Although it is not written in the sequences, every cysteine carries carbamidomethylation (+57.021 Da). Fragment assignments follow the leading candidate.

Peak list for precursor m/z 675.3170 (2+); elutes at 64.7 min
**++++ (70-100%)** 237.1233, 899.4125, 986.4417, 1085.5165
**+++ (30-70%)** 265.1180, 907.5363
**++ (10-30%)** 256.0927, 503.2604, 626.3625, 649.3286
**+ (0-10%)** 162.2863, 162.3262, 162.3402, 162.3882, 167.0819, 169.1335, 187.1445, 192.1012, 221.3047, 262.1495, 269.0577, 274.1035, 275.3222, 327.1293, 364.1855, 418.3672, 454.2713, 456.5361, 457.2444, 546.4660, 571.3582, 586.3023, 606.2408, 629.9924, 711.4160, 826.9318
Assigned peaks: 457.24 -> y3 +YFK, 899.41 -> y7, 986.44 -> y8 +S, 1085.52 -> y9 +V, 265.12 -> b2 +TY, 364.19 -> b3 +V, 237.12 -> a2, 606.24 -> int PSEEY
Likeliest peptide: TYVSPSEEYFK
Confidence in the match: 90%
Runners-up: none close
Theoretical neutral mass: 1348.6187 Da
Matched intensity: 64%
Measured neutral mass: 1348.619 Da

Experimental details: The sample originates from Carassius carassius. Sample conditions: material: brain; extract: phosphopeptides (TiO2 enrichment). The digestion used trypsin. For these measurements the instrument was Q Exactive.